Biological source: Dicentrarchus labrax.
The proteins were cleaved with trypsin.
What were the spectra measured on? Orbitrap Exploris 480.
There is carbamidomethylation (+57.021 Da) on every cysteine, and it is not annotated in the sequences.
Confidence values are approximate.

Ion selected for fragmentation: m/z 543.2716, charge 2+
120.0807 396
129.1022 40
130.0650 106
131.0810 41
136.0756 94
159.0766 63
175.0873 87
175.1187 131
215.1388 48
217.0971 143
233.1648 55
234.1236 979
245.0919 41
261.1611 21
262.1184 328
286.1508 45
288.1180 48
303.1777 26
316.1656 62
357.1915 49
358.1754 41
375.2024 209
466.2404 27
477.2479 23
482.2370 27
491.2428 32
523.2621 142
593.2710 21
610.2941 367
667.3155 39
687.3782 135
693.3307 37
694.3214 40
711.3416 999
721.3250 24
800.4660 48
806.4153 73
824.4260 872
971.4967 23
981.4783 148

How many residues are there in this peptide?
Residue count: 9.

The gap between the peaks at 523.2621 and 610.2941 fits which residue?
Gap of 87.0320 observed, consistent with residue mass 87.0320 for serine (S).

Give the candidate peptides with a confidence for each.
  NFLTSGYQR, probability 99%

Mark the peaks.
711.3416 -> y6; 234.1236 -> a2; 824.4260 -> y7; 120.0807 -> imm F; 610.2941 -> y5; 262.1184 -> b2; 375.2024 -> b3; 523.2621 -> y4; 175.1187 -> y1; 136.0756 -> imm Y; 806.4153 -> y7-H2O; 233.1648 -> int FL-CO; 357.1915 -> b3-H2O; 215.1388 -> int LT; 286.1508 -> y2-NH3; 245.0919 -> b2-NH3; 358.1754 -> b3-NH3; 694.3214 -> y6-NH3; 693.3307 -> y6-H2O; 466.2404 -> y3; 303.1777 -> y2; 971.4967 -> y8; 477.2479 -> y8-H2O++; 261.1611 -> int FL; 593.2710 -> y5-NH3

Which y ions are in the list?
y1, y2, y3, y4, y5, y6, y7 and y8.

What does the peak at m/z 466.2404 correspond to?
m/z 466.2404: y3, the last 3 residues (YQR), charge 1+.

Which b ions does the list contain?
b2 and b3.